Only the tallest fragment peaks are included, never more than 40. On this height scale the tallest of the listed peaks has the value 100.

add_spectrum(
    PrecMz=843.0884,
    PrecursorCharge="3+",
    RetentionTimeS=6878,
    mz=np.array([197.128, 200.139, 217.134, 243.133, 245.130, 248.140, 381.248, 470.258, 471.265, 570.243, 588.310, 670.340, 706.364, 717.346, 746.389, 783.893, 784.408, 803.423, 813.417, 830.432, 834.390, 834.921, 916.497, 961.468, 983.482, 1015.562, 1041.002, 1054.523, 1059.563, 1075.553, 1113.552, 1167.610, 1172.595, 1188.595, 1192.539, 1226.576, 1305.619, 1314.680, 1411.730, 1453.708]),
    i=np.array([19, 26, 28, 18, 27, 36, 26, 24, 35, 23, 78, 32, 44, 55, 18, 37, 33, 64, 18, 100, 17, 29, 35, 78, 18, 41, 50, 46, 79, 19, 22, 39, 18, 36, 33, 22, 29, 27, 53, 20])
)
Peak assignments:
588.31	y5
717.35	y6 +E
830.43	y7 +I
961.47	y8 +M
1188.60	y10 +NI
570.24	b5
1226.58	b11
670.34	b12 2+ +I
1453.71	b13 +N
783.89	b14 2+ +I
813.42	y7-NH3
Candidate: (-17.03)-QTLEDASKPC(+57.02)LINIMIEPQSTR
Probability correct: 90%
Also possible: none in contention
Modified residues: cyclisation to pyroglutamate on the N-terminus and carbamidomethylation on C10
Mass error: -1.0 ppm
Cleavages seen: 8 of 21
Neutral mass: 2526.243 Da
Looks chimeric with: QFPFLASNYEVIMK/2 at m/z 843.93, with y8 983.48, y9 1054.52, y10 1167.61, y11 1314.68, y12 1411.73

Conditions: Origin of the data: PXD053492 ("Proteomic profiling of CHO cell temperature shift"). Origin (species): Cricetulus griseus. Experimental condition: strain: CHO-K1 (monoclonal antibody producing); material: cells; medium: SFM-II; treatment: temperature shift to 31 °C. Proteins were digested with trypsin. Fragment spectra were generated by HCD and measured on Orbitrap Eclipse.